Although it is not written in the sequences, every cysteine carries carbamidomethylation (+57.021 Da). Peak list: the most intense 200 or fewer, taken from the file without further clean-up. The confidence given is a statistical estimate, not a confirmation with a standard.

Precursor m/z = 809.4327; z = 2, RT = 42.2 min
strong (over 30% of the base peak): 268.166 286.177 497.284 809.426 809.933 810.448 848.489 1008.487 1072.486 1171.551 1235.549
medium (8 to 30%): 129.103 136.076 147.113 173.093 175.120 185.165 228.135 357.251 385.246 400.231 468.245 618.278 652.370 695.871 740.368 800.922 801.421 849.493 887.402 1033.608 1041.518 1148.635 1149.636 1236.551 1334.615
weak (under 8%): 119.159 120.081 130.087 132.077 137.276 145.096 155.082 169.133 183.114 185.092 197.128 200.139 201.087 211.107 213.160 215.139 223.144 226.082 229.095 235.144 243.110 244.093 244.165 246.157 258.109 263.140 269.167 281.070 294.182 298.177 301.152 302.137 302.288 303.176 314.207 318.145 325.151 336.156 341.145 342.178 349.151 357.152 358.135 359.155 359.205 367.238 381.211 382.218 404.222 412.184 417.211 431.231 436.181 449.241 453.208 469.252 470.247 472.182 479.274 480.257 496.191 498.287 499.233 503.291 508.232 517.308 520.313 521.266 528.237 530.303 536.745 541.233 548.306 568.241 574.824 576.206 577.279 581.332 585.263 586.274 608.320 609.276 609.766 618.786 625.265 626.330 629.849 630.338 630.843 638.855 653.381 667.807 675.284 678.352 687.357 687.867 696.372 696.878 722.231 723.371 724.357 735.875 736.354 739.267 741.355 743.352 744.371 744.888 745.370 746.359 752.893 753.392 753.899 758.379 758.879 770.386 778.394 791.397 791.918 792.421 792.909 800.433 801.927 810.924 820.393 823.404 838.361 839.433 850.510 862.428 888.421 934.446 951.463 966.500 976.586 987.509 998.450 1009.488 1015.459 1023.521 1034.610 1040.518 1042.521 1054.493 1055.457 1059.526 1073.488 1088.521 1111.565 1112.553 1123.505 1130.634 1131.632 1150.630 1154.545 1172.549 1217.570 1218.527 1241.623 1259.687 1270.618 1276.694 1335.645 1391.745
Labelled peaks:
| m/z | ion |
|---|---|
| 268.166 | internal PVA |
| 848.489 | y8 |
| 1148.635 | y11 |
| 228.135 | b2 |
| 849.493 | y8 isotope |
| 1033.608 | y10 |
| 468.245 | y4 |
| 800.922 | parent-NH3^2+ |
| 695.871 | y13^2+ |
| 801.421 | parent-NH3^2+ isotope |
| 129.103 | y1-H2O |
| 1149.636 | y11 isotope |
| 147.113 | y1 |
| 652.370 | y6 |
| 696.372 | y13^2+ isotope |
| 342.178 | b3 |
| 1034.610 | y10 isotope |
| 294.182 | y2 |
| 752.893 | y14^2+ |
| 585.263 | b5 |
| 381.211 | y3 |
| 753.392 | y14^2+ isotope |
| 581.332 | y5 |
| 630.338 | y12-NH3^2+ |
| 800.433 | parent-H2O^2+ |
| 130.087 | y1-NH3 |
| 120.081 | immonium F |
| 1150.630 | y11 2nd isotope |
| 358.135 | internal NQN[Deamidated] |
| 687.357 | y13-NH3^2+ |
| 325.151 | b3-NH3 |
| 269.167 | internal PVA isotope |
| 469.252 | y4 isotope |
| 770.386 | b7 |
| 976.586 | y9 |
| 357.152 | internal NNQ |
| 574.824 | y11^2+ |
| 200.139 | a2 |
| 801.927 | parent-NH3^2+ 2nd isotope |
| 638.855 | y12^2+ |
| 696.878 | y13^2+ 2nd isotope |
| 753.899 | y14^2+ 2nd isotope |
| 630.843 | y12-NH3^2+ isotope |
| 211.107 | b2-NH3 |
| 453.208 | b4-NH3 |
| 629.849 | y12-H2O^2+ |
| 568.241 | b5-NH3 |
| 301.152 | internal N[Deamidated]GK |
| 1276.694 | y12 |
| 472.182 | internal NNQN[Deamidated] |
| 517.308 | y10^2+ |
| 382.218 | y3 isotope |
| 966.500 | b9 |
| 625.265 | b6-NH3 |
Proposed peptide: LNNQN[Deamidated]GKPVALSSFK, 0.99
Chemical formula: C71H116N20O23
Monoisotopic mass: 1616.8522 Da
Intensity explained: 28%
Bonds covered: 13 of 14
Organism: Ectocarpus siliculosus

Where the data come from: Biological source: Ectocarpus siliculosus. Sample details: strain: Ec32; material: histones from isolated nuclei; extract: acid-extracted histones, SDS-PAGE gel band, protease digest. The peptides come from proteins digested with trypsin. Instrument: Q Exactive HF-X; fragmentation: HCD.